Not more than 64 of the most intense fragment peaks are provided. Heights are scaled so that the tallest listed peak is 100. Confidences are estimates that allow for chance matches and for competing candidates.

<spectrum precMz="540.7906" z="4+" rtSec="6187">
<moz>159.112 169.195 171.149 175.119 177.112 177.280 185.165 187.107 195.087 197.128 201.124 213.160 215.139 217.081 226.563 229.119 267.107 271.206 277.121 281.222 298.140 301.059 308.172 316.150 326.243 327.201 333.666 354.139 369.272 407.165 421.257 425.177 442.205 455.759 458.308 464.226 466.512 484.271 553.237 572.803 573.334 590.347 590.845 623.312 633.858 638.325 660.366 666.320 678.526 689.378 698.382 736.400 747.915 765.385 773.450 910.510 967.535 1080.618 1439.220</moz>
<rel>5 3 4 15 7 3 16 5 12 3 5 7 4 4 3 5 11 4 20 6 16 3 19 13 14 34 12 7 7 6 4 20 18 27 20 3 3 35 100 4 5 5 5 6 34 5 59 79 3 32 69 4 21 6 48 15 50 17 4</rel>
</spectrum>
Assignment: HESAQLVESVLGHISDALVR (prob. 0.99)
Elemental formula: C93H154N28O31
Calculated monoisotopic mass: 2159.1335 Da
Precursor error: -0.1 ppm
Matched intensity: 85%
Backbone bonds with an ion: 16 of 19
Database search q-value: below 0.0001
Source protein: Integration host factor subunit alpha (ihfA, A1B366)
Residues: 24-43
Species: Paracoccus denitrificans
Precursor neutral mass: 2159.133 Da
Fragment annotation: 175.119 -> y1, 458.308 -> y4, 573.334 -> y5, 660.366 -> y6, 773.450 -> y7, 910.510 -> y8, 455.759 -> y8²⁺, 967.535 -> y9, 484.271 -> y9²⁺, 1080.618 -> y10, 590.347 -> y11²⁺, 633.858 -> y12²⁺, 698.382 -> y13²⁺, 747.915 -> y14²⁺, 267.107 -> b2, 354.139 -> b3, 425.177 -> b4, 553.237 -> b5, 277.121 -> b5²⁺, 666.320 -> b6, 333.666 -> b6²⁺, 765.385 -> b7, 689.378 -> y13-H2O²⁺, 407.165 -> b4-H2O, 638.325 -> a6, 159.112 -> int SV-CO, 185.165 -> int LV-CO, 187.107 -> int SV, 195.087 -> int GH, 201.124 -> int IS, 213.160 -> int LV, 217.081 -> int ES, 229.119 -> int VE, 298.140 -> int VES-H2O, 308.172 -> int LGH, 316.150 -> int VES, 421.257 -> int LGHI, 590.845 -> y11²⁺+i

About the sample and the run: organism=Paracoccus denitrificans SD1. Experimental condition: material: cells. enzyme=trypsin. How were the spectra acquired? On Orbitrap Exploris 480, using HCD.